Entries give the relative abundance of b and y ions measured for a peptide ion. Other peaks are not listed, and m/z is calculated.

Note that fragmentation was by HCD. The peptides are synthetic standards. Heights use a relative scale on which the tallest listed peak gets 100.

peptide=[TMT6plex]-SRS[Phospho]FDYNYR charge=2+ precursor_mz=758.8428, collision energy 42
175.119;59% "y1" / 317.202;12% "b1" / 338.182;16% "y2" / 451.702;5% "b5 2+" / 452.225;6% "y3" / 473.303;13% "b2"
615.289;100% "y4" / 640.302;3% "b3" / 730.315;6% "y5" / 877.384;12% "y6"

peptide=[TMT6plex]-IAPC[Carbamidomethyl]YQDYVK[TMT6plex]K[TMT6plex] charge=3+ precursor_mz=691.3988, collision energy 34
343.254;56% "b1" / 367.270;6% "y2 2+" / 376.276;21% "y1" / 414.291;64% "b2" / 416.805;8% "y3 2+" / 498.336;100% "y4 2+"
511.344;1% "b3" / 555.850;6% "y5 2+" / 619.879;6% "y6 2+" / 671.375;10% "b4" / 701.411;7% "y7 2+" / 733.534;11% "y2"
781.426;6% "y8 2+" / 829.952;52% "y9 2+" / 832.602;4% "y3" / 834.438;4% "b5" / 848.960;4% "b10 2+" / 865.471;34% "y10 2+"
962.497;2% "b6" / 995.665;4% "y4" / 1077.524;14% "b7" / 1110.692;4% "y5" / 1238.751;2% "y6"

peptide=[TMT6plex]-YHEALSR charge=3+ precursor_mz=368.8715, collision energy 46
175.119;61% "y1" / 262.151;31% "y2" / 265.650;9% "b2 2+" / 375.235;13% "y3" / 393.234;100% "b1" / 446.272;21% "y4"
530.292;15% "b2" / 575.315;7% "y5"

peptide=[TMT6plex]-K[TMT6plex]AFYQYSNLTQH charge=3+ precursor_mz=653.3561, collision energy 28
156.077;100% "y1" / 284.135;5% "y2" / 294.218;2% "b1 2+" / 329.736;1% "b2 2+" / 385.183;5% "y3" / 403.270;4% "b3 2+"
484.802;5% "b4 2+" / 498.267;2% "y4" / 548.831;15% "b5 2+" / 587.428;3% "b1" / 630.363;16% "b6 2+" / 673.879;16% "b7 2+"
699.342;1% "y6" / 730.901;38% "b8 2+" / 787.443;26% "b9 2+" / 837.966;21% "b10 2+" / 901.996;25% "b11 2+" / 968.597;2% "b4"
1346.751;1% "b7"

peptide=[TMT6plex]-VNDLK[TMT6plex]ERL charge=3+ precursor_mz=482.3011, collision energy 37
132.102;10% "y1" / 288.203;22% "y2" / 329.239;15% "b1" / 387.755;84% "y4 2+" / 417.246;6% "y3" / 443.282;17% "b2"
444.297;100% "y5 2+" / 501.811;4% "y6 2+" / 514.829;46% "b5 2+" / 558.308;85% "b3" / 558.832;10% "y7 2+" / 579.350;33% "b6 2+"
671.393;3% "b4" / 1116.657;2% "y7"

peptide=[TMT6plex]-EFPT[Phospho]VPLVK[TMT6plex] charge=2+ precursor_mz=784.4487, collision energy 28
343.244;6% "y4 2+" / 359.213;45% "b1" / 376.276;43% "y1" / 475.344;10% "y2" / 506.281;96% "b2" / 603.334;5% "b3"
605.346;5% "y8 2+" / 685.481;100% "y4" / 883.416;10% "b5" / 1062.616;11% "y7" / 1192.622;5% "b8" / 1209.685;2% "y8"

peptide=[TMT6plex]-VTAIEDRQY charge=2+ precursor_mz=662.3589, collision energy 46
182.081;12% "y1" / 310.140;4% "y2" / 329.239;41% "b1" / 430.286;59% "b2" / 466.241;43% "y3" / 501.323;100% "b3"
507.793;3% "b7 2+" / 581.268;18% "y4" / 614.407;34% "b4" / 710.310;4% "y5" / 743.450;13% "b5" / 823.394;3% "y6"
858.477;17% "b6" / 894.432;5% "y7" / 995.479;7% "y8"

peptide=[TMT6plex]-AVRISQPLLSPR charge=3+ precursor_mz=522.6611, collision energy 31
175.119;33% "y1" / 278.692;22% "b3 2+" / 341.716;22% "y6 2+" / 442.779;33% "b6 2+" / 472.288;22% "y4" / 491.306;11% "b7 2+"
547.848;44% "b8 2+" / 585.372;11% "y5" / 604.390;56% "b9 2+" / 647.906;89% "b10 2+" / 682.425;100% "y6" / 696.432;11% "b11 2+"

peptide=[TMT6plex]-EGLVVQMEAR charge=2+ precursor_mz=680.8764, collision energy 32
175.119;74% "y1" / 246.156;100% "y2" / 359.213;38% "b1" / 416.234;39% "b2" / 529.318;49% "b3" / 628.387;91% "b4"
634.298;13% "y5" / 727.455;47% "b5" / 733.366;24% "y6" / 832.435;21% "y7" / 855.514;44% "b6" / 986.554;28% "b7"
1002.540;48% "y9" / 1115.597;33% "b8" / 1186.634;12% "b9"

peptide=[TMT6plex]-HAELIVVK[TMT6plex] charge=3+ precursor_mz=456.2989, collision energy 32
219.637;3% "b2 2+" / 238.176;3% "y2 2+" / 284.158;32% "b3 2+" / 340.700;52% "b4 2+" / 367.229;9% "b1" / 376.276;68% "y1"
397.242;6% "b5 2+" / 438.266;9% "b2" / 475.344;100% "y2" / 567.309;71% "b3" / 574.413;70% "y3" / 680.393;86% "b4"
687.497;9% "y4" / 793.477;29% "b5" / 800.581;2% "y5" / 892.545;5% "b6"